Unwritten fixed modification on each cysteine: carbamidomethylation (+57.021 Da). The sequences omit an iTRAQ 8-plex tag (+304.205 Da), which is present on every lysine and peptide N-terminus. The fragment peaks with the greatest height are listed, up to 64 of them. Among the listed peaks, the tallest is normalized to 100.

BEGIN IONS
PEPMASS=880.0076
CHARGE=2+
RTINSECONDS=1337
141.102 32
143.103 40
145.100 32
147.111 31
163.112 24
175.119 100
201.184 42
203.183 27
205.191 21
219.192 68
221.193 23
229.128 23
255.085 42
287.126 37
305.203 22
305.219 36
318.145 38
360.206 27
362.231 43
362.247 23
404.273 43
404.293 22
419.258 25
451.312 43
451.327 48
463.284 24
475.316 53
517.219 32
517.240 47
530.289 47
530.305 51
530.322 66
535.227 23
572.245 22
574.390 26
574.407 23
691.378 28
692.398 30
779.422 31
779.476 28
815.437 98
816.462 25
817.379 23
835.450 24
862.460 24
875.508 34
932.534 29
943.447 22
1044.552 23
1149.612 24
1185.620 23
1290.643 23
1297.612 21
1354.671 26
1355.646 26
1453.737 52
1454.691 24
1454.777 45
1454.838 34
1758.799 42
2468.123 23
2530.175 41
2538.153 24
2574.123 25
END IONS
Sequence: GIVYIDEVDK (strong, 90%)
Calculated mass: 1758.0025 Da; Mass error: -1.0 ppm; Backbone bonds with an ion: 4 of 9; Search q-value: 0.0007; Observed mass: 1758.001 Da
Annotation: y1 at 451.312, y7 at 1185.620, b1 at 362.231, b2 at 475.316, b3 at 574.390

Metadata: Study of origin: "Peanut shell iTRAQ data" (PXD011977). Origin (species): Arachis hypogaea. Proteins were cut into peptides with trypsin. Note that the instrument was TripleTOF 5600.